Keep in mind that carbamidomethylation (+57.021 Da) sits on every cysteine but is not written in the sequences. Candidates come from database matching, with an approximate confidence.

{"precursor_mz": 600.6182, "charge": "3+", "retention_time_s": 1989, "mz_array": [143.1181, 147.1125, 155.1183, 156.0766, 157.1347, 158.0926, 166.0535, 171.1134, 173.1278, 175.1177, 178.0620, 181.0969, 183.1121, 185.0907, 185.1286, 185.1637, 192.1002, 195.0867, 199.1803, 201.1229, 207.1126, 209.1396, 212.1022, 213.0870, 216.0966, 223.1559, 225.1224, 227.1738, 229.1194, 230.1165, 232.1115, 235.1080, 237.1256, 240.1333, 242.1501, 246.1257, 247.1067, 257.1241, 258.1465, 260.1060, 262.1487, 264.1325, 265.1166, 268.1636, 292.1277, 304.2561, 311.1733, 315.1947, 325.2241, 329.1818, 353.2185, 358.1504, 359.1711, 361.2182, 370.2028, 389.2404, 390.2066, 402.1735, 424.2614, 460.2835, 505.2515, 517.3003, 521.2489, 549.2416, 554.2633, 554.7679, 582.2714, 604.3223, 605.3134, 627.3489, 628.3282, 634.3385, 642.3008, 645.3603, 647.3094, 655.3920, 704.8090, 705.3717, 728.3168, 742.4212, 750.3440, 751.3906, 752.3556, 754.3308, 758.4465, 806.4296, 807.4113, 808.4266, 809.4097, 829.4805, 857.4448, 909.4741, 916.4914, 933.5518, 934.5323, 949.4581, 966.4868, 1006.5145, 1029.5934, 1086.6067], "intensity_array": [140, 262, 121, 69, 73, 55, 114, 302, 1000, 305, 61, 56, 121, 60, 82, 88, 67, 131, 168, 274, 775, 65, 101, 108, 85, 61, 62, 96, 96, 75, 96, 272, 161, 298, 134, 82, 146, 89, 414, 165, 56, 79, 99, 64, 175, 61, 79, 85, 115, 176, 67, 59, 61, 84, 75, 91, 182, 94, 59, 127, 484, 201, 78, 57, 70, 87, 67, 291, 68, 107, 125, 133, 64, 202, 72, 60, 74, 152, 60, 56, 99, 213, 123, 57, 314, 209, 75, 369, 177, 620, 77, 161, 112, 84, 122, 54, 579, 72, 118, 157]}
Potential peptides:
1) VCVTQDYQTALCVSR 90%
Theoretical neutral mass: 1798.8342 Da | Mass error: -0.8 ppm | Share of listed intensity explained: 9% | Protein match: Testican-1 (SPOCK1, Q08629) | Protein positions: 96-110 | Organism: Homo sapiens
Fragment matches: 175.12 y1, 262.15 y2, 361.22 y3, 521.25 y4, 634.34 y5, 705.37 y6, 806.43 y7, 260.11 b2, 359.17 b3, 158.09 y1-NH3, 232.11 a2
Further peaks fit a co-eluting peptide: AYGTGFVGCLR, charge 2, m/z 600.80; its peaks: 235.11 b2, 292.13 b3, 505.25 y4, 604.32 y5, 751.39 y6, 966.49 y9

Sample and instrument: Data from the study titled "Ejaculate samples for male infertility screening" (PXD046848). Sample source (organism): Homo sapiens. Enzymatic digestion was performed using trypsin. Acquisition was done on Q Exactive HF.